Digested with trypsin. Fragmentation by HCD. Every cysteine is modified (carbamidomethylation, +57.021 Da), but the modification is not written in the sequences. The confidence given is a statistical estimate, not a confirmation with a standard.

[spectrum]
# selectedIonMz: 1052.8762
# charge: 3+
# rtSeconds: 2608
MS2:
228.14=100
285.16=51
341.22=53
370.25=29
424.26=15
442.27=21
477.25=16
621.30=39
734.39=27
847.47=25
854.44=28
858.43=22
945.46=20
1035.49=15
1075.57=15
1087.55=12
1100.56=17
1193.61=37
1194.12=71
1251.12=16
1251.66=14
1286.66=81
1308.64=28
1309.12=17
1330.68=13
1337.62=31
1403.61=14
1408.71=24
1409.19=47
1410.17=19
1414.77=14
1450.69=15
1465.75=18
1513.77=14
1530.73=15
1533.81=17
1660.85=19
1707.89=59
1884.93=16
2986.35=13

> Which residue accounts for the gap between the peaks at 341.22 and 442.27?
Here the gap is 101.05, a match for threonine (T) with its residue mass of 101.05.

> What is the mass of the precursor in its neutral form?
Computed: 3155.607 Da. Method: (m/z − 1.00728) × 3.

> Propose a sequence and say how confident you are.
#1 NLITVDDPYIQSHFVQPNLDILGSWGSK - 0.99

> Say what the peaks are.
228.14: b2; 1286.66: y12; 1194.12: y21^2 M+1; 341.22: b3; 621.30: y6; 1193.61: y21^2; 1308.64: y23^2; 734.39: y7; 847.47: y8; 1408.71: y25^2; 442.27: b4; 945.46: y9-17; 1660.85: y15; 477.25: y4; 1884.93: y17; 1251.12: y22^2; 424.26: b4-18; 1075.57: y10; 1513.77: y14

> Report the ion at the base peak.
The peak at m/z 228.14 belongs to b2, i.e. the first 2 residues (NL), charge 1+.

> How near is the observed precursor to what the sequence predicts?
The m/z should be 1052.8715 in theory, so the error is +4.4 ppm.